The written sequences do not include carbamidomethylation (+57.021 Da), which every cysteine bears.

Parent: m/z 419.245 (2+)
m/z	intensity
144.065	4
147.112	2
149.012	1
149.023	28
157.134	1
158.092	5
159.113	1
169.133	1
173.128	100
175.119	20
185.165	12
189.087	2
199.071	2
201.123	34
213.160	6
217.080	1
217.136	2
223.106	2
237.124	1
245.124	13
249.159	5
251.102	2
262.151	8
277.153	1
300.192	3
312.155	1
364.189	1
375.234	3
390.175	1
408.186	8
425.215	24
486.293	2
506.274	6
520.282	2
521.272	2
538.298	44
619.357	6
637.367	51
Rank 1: LSVSYLR (prob. 0.80)
Observed mass: 836.475 Da
Marked peaks:
158.092 y1-NH3
173.128 a2
175.119 y1
201.123 b2
223.106 internal SY-CO
249.159 internal YL-CO
251.102 internal SY
277.153 internal YL
300.192 b3
364.189 internal SYL
520.282 y4-H2O
521.272 y4-NH3
538.298 y4
619.357 y5-H2O
637.367 y5

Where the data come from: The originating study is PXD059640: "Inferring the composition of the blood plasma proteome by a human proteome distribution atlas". The analysed material came from Homo sapiens. Peptides were generated by digestion with trypsin. Spectra were acquired by HCD fragmentation; the instrument was Q Exactive.